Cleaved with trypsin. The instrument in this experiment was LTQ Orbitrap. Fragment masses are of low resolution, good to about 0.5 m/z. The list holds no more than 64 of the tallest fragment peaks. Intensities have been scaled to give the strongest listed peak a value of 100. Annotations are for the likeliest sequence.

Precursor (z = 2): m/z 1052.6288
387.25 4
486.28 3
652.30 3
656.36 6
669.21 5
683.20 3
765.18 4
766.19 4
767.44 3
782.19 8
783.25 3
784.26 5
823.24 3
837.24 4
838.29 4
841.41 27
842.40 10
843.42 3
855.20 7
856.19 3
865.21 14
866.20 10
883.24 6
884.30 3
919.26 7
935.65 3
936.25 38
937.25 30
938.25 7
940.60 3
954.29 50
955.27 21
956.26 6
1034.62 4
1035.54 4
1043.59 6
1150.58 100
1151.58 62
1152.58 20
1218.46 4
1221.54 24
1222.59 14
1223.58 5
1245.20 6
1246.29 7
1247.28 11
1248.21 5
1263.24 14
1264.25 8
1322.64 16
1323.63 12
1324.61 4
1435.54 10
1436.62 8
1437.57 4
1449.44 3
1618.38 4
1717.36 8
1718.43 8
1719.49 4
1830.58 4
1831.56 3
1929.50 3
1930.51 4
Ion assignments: 387.25 -> y3 | 486.28 -> y4 | 652.30 -> b7-17 | 656.36 -> y6 | 669.21 -> b7 | 765.18 -> b8-17 | 766.19 -> y7-18 | 782.19 -> b8 | 783.25 -> b8 M+1 | 784.26 -> y7 | 841.41 -> y8 | 842.40 -> y8 M+1 | 855.20 -> a9 | 865.21 -> b9-18 | 883.24 -> b9 | 884.30 -> b9 M+1 | 936.25 -> b10-18 | 940.60 -> y9 | 954.29 -> b10 | 955.27 -> b10 M+1 | 1043.59 -> prec-18^2 | 1150.58 -> y11 | 1151.58 -> y11 M+1 | 1221.54 -> y12 | 1222.59 -> y12 M+1 | 1263.24 -> b13 | 1264.25 -> b13 M+1 | 1322.64 -> y13 | 1323.63 -> y13 M+1 | 1435.54 -> y14 | 1436.62 -> y14 M+1
Plausible peptides: {"VAVNGEVLTAPLVGQGLVIVR": "99%"}
Modifications: none
Formula: C95H166N26O27
Calculated mass: 2103.2416 Da
Precursor error: +0.7 ppm
Share of listed intensity explained: 71%
Backbone bonds with an ion: 10 of 20
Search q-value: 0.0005
From protein: Outer membrane protein assembly factor BamB (bamB, A0A2P4RJT3)
Residues: 144-164